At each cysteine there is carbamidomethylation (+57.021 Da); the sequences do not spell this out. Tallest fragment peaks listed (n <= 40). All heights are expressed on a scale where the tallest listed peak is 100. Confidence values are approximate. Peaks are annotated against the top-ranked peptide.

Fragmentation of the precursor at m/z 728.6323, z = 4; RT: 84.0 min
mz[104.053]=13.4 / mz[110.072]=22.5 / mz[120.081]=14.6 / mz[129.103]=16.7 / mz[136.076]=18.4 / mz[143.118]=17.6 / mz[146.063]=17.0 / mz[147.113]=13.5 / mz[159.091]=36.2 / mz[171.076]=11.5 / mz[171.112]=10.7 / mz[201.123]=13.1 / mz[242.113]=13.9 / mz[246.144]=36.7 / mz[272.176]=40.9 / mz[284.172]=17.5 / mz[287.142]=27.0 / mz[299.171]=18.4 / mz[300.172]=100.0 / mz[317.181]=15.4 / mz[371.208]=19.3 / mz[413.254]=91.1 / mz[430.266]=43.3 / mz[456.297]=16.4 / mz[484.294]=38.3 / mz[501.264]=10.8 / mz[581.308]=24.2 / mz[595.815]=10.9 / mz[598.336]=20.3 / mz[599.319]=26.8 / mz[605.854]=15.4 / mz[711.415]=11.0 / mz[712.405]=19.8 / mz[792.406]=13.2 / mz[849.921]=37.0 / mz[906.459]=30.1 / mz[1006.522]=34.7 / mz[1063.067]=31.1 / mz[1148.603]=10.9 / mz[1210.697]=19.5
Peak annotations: y(1) +K 147.113, y(2) +H 284.172, y(10) 1210.697, y(10)++ 605.854, y(13)++ +EDE 792.406, y(14)++ +D 849.921, y(15)++ +L 906.459, y(17)++ +SL 1006.522, y(18)++ +I 1063.067, b(2) +[Acetyl]-MI 287.142, y(1)-H2O 129.103, y(5)-NH3 598.336, y(8)-H2O++ 484.294, a(1) 146.063, immonium M 104.053, immonium H 110.072, immonium F 120.081
Likeliest peptide: [Acetyl]-MITSAAGIISLLDEDEPQLKEFALHK
Certainty: 90%
PTMs: acetylation on the N-terminus
Theoretical neutral mass: 2910.5049 Da
Bonds covered: 9 of 25
Protein match: 26S proteasome non-ATPase regulatory subunit 1 (PSMD1, Q99460)
Location: 1-26
Observed mass: 2910.500 Da
Stretches of unproven order: M1-I2, T3-I8, S10-L11, E14-E16, P17-L24

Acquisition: Sample origin: Homo sapiens. Sample details: material: ejaculated spermatozoa. Enzyme used for proteolysis: trypsin. Tandem mass spectra were obtained by HCD.